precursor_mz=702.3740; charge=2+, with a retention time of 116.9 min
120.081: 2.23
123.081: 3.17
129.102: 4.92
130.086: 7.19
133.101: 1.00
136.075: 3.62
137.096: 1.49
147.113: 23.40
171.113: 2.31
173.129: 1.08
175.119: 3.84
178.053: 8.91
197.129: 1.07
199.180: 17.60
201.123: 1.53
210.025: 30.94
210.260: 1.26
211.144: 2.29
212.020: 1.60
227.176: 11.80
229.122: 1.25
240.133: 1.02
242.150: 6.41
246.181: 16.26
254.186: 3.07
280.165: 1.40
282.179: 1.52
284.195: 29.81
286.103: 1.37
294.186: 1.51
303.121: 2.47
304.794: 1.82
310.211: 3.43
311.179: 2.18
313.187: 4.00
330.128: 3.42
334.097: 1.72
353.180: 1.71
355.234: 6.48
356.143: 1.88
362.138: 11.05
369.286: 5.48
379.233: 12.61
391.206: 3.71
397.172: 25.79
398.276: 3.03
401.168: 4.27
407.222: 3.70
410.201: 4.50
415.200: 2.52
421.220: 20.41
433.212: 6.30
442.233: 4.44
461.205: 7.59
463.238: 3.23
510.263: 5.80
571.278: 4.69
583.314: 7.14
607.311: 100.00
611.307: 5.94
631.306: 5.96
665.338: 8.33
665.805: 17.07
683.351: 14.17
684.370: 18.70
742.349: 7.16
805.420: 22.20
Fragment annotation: 607.31 is y5; 284.20 is b3; 397.17 is y3; 147.11 is y1; 199.18 is a2; 246.18 is y2; 227.18 is b2; 362.14 is int. PLC(+47.98); 461.21 is int. PLC(+47.98)V; 130.09 is y1-NH3; 355.23 is int. LGLA; 242.15 is int. GLA; 510.26 is y4; 129.10 is y1-H2O; 401.17 is int. AAEE; 313.19 is int. GLAA; 330.13 is int. AEE; 171.11 is int. LG; 211.14 is int. PL; 356.14 is int. EEP
Peptide call: LLGLAAEEPLC(+47.98)VK
Estimated probability: 0.90
Cleavages seen: 7 of 12; From protein: Terpene cyclase/mutase family member (CHLRE_01g011100v5, A0A2K3E5J2); Residues: 186-198; Species: Chlamydomonas reinhardtii

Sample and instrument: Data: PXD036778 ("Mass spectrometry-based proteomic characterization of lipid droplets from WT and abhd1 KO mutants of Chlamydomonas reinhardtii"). Organism: Chlamydomonas reinhardtii. Sample details: material: isolated lipid droplets; treatment: nitrogen starvation; genotype: wild type. Enzyme used for proteolysis: trypsin. Instrument: Q Exactive HF.